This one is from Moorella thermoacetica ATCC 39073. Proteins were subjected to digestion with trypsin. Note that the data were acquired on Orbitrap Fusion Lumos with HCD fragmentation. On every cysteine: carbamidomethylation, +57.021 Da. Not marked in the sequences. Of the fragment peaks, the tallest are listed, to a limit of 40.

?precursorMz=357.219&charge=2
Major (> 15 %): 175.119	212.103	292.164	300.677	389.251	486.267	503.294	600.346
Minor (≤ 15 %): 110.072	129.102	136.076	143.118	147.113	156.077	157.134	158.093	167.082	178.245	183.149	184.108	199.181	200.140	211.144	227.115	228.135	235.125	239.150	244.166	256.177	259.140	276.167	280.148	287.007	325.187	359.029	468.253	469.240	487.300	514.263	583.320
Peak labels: {"175.12": "y1", "389.25": "y3", "503.29": "y5", "600.35": "y6", "300.68": "y6 2+", "211.14": "b2", "325.19": "b4", "158.09": "y1-NH3", "486.27": "y5-NH3", "583.32": "y6-NH3", "292.16": "y6-NH3 2+", "183.15": "a2", "212.10": "internal-PGG"}
Call: LPGGTIR
How sure: probable, 95%
Mods: none; Formula: C31H56N10O9; Calculated mass: 712.4232 Da; Explained intensity: 71%; Order not fixed by the main ion series: T5-I6